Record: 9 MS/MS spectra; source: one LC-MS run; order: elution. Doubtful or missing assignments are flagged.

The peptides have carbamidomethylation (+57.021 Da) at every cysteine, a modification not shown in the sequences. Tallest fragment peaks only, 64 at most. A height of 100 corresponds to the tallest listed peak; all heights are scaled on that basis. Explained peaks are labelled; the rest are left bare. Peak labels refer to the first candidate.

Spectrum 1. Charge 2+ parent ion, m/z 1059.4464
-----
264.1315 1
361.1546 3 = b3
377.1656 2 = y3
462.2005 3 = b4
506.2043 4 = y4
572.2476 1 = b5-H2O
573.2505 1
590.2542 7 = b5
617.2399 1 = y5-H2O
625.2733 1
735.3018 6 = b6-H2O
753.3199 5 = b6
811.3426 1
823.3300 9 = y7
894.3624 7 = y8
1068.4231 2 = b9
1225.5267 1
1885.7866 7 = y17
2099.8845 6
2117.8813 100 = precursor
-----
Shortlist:
1) TMQTQYGEEGVASTEEDDK, 99%
PTMs: none
Taxon: Saccharomyces cerevisiae
Measured neutral mass: 2116.878 Da

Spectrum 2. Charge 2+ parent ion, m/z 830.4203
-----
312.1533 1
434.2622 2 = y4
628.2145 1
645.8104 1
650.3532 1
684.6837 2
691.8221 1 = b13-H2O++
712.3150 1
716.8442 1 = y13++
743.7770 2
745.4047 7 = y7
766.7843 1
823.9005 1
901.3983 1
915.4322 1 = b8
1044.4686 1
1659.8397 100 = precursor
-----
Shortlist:
1) KVESNIEDPVDSSIK, 60%
Measured neutral mass: 1658.826 Da

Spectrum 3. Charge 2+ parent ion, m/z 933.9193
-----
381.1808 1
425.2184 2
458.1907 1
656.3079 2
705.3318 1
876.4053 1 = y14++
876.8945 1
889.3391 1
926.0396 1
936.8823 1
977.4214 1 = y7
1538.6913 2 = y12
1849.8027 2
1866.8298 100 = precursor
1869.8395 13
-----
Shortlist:
1) DVNPMPVHSHNDYWR, 60%
Measured neutral mass: 1865.824 Da

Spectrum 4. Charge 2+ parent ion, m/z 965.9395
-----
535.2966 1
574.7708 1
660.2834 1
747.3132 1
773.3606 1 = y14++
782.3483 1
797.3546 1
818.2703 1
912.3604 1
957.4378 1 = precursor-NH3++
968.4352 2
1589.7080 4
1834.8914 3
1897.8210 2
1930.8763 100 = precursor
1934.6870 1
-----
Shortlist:
1) NVGDNGSHELIVSSEDMK, 60%
Measured neutral mass: 1929.864 Da

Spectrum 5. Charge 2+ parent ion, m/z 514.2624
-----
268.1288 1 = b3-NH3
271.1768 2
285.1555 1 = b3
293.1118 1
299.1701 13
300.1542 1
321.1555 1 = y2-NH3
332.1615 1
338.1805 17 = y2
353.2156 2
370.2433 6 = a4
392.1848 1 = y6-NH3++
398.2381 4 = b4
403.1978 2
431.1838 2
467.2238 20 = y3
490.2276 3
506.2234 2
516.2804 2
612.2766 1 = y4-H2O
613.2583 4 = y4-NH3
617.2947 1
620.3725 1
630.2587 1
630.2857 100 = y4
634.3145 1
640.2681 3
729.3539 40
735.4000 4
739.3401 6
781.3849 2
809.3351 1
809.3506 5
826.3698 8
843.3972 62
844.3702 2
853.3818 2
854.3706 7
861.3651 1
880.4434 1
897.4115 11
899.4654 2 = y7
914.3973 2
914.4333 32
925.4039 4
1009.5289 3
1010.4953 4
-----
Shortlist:
1) QVGLYEYR, 70%
Measured neutral mass: 1026.510 Da

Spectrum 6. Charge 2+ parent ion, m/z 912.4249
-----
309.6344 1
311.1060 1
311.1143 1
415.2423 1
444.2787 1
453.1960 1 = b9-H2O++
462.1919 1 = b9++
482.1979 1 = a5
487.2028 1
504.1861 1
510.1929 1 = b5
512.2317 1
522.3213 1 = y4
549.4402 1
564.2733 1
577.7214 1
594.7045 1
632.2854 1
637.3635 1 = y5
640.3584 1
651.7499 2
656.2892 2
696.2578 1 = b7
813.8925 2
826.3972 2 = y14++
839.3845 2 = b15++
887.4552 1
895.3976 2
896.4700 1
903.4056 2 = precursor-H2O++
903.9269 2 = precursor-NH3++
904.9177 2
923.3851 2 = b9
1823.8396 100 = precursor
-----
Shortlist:
1) DGHAEGENIYTDYLVK, 90%
PTMs: none
Taxon: Saccharomyces cerevisiae
Measured neutral mass: 1822.835 Da

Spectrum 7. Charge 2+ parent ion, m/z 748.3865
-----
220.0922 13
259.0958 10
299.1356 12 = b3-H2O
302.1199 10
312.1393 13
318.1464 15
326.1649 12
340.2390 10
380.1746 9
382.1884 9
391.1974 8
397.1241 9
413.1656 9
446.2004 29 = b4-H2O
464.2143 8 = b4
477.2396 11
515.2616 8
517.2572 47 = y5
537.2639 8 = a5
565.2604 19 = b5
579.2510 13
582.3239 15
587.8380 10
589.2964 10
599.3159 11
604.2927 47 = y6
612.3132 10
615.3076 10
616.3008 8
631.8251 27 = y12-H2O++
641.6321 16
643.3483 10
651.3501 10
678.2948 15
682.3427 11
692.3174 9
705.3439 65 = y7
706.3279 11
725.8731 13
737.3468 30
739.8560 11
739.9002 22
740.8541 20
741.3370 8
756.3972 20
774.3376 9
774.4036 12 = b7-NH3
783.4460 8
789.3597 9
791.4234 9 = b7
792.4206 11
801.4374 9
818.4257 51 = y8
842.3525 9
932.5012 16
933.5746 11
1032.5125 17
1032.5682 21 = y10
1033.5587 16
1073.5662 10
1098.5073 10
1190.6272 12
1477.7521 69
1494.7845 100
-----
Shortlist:
1) TNTFTLLTSPDSAK, 90%
PTMs: none
Taxon: Saccharomyces cerevisiae
Measured neutral mass: 1494.758 Da

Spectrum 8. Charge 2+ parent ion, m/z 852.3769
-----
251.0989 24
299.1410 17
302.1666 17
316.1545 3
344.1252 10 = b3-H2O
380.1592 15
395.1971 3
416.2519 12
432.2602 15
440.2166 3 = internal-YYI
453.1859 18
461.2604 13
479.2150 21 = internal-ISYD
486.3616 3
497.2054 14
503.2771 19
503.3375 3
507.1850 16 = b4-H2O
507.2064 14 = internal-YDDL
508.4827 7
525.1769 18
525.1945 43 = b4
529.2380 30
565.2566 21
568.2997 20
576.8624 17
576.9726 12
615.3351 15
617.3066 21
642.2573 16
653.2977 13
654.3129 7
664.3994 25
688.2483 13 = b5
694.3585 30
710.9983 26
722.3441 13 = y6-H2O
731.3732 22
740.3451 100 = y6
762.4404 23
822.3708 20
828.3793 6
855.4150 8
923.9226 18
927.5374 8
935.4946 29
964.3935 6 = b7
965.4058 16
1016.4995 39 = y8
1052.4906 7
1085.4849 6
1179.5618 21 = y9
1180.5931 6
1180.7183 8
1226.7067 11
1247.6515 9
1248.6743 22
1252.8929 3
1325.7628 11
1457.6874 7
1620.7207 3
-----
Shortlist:
1) [-17.0265]-QYSYYYISYDDLK, 90%
PTMs: cyclisation to pyroglutamate on the N-terminus
Taxon: Saccharomyces cerevisiae
Measured neutral mass: 1702.739 Da

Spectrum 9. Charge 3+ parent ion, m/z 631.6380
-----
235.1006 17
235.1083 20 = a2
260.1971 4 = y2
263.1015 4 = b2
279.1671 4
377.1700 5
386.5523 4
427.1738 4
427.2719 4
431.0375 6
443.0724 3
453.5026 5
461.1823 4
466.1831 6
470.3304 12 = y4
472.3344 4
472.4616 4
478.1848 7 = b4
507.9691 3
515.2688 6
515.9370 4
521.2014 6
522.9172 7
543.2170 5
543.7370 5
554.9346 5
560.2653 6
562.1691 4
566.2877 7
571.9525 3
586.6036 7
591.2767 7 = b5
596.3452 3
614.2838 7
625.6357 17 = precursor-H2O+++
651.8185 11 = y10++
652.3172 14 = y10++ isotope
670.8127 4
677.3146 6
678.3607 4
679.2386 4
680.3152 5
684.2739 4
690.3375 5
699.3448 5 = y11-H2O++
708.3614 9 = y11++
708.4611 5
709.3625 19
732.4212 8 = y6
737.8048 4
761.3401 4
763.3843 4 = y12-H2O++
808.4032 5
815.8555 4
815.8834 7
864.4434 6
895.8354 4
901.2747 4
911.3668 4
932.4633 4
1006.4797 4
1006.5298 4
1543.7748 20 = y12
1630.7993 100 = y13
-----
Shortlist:
1) DFSQICHCLDFPLIK, 99%
PTMs: only the fixed ones
Taxon: Saccharomyces cerevisiae
Measured neutral mass: 1891.892 Da

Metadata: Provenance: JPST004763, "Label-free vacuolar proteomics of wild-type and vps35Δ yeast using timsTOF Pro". Species sampled: Saccharomyces cerevisiae. Isolated vacuoles digested with the iST kit; label-free DDA-PASEF on a timsTOF Pro; searched against UniProt yeast with PEAKS Studio X at 1% FDR. The sample: strain: BY4741; material: isolated vacuoles; genotype: vps35 deletion; time: stationary phase. The enzyme used for digestion was trypsin. Instrument | timsTOF Pro.